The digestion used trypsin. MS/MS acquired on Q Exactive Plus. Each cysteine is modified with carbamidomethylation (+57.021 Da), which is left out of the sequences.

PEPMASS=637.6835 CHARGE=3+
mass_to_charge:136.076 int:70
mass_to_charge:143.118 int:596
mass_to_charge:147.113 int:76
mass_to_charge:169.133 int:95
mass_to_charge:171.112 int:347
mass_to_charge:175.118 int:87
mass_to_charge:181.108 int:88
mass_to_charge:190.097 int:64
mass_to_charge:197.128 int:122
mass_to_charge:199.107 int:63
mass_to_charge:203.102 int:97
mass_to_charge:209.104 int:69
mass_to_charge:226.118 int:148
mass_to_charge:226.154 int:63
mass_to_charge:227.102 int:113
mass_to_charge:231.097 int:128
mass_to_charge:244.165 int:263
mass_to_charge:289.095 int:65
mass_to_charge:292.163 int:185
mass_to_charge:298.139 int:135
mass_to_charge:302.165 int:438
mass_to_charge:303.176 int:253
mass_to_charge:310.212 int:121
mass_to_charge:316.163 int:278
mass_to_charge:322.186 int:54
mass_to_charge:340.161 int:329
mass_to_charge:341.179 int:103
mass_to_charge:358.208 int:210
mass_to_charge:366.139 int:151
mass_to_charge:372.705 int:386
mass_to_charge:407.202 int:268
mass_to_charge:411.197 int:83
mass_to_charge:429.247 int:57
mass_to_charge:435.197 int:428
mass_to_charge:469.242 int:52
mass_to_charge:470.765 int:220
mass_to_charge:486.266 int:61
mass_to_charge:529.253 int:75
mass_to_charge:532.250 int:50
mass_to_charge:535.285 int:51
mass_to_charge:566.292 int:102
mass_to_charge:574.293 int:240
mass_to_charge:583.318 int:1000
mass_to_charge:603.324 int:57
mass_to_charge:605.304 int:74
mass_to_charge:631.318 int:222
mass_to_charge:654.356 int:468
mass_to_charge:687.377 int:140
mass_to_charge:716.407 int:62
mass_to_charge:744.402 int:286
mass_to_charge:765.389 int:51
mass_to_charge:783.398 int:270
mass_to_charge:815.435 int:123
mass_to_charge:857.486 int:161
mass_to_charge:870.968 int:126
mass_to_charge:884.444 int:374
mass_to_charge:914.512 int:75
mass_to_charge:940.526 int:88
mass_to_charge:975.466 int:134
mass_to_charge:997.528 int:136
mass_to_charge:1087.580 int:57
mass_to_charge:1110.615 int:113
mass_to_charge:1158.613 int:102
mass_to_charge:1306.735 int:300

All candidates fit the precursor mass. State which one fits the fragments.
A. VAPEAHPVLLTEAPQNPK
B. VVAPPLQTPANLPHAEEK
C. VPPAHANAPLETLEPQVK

A, namely VAPEAHPVLLTEAPQNPK. The b and y ion matches total 16 for A, 3 for B and 2 for C.

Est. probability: 99%
Explained peaks: 583.32 [y5]; 143.12 [a2]; 654.36 [y6]; 435.20 [internal-PEAH]; 884.44 [y8]; 171.11 [b2]; 340.16 [internal-PQN]; 1306.74 [y12]; 783.40 [y7]; 244.17 [y2]; 631.32 [internal-PEAHPV]; 358.21 [y3]; 292.16 [y5++]; 226.12 [internal-PQ]; 997.53 [y9]; 298.14 [internal-APE]; 231.10 [internal-TE]; 870.97 [y16++]; 197.13 [internal-PV]; 310.21 [internal-PVL]; 227.10 [internal-PE]; 1110.62 [y10]; 341.18 [y3-NH3]; 566.29 [y5-NH3]; 203.10 [internal-TE-CO]; 169.13 [internal-PV-CO]; 181.11 [internal-AH-CO]; 411.20 [internal-APQN]; 147.11 [y1]; 914.51 [b9]; 605.30 [b6]; 209.10 [internal-AH]; 226.15 [y2-H2O]; 199.11 [internal-PE-CO]; 486.27 [y4]; 469.24 [y4-NH3]; 765.39 [y7-H2O]; 532.25 [internal-PEAHP]
Probable second peptide in the scan: ADICQLGVDQR (2+), giving 175.12 [y1]; 303.18 [y2]; 574.29 [y5]; 687.38 [y6]; 815.44 [y7]; 975.47 [y8]